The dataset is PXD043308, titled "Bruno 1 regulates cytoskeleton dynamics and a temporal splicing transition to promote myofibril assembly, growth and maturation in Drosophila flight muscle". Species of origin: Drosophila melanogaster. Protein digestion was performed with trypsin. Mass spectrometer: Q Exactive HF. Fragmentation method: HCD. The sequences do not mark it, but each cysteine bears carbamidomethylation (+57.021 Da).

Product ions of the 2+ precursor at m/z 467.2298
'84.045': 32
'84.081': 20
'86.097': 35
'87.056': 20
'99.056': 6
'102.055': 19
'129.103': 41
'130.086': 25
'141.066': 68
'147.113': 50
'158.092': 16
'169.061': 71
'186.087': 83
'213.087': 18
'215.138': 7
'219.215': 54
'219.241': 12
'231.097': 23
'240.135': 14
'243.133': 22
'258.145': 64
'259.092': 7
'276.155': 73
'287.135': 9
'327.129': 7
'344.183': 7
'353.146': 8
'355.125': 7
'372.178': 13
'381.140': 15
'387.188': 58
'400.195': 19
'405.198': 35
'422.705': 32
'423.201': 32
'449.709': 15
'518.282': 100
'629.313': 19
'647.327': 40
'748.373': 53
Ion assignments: immonium E-H2O at 84.045; immonium K-NH3 at 84.081; immonium L/I at 86.097; immonium N at 87.056; immonium E at 102.055; y(1)-H2O at 129.103; y(1)-NH3 at 130.086; y(1) at 147.113; a(2) at 158.092; b(2)-NH3 at 169.061; b(2) at 186.087; int(TE-H2O) at 213.087; int(EL-CO) at 215.138; int(TE) at 231.097; int(EL) at 243.133; y(2)-H2O at 258.145; int(EE) at 259.092; y(2) at 276.155; b(3) at 287.135; int(TEL) at 344.183; int(ELE) at 372.178; y(3)-H2O at 387.188; y(3) at 405.198; y(7)-H2O++ at 422.705; y(7)-NH3++ at 423.201; y(4) at 518.282; y(5)-H2O at 629.313; y(5) at 647.327; y(6) at 748.373
Proposed peptides: {"ANTELEEK": 0.99}
Chemical formula: C38H64N10O17
Precursor mass error: -0.0 ppm
Matched intensity: 82%
Taxon: Drosophila melanogaster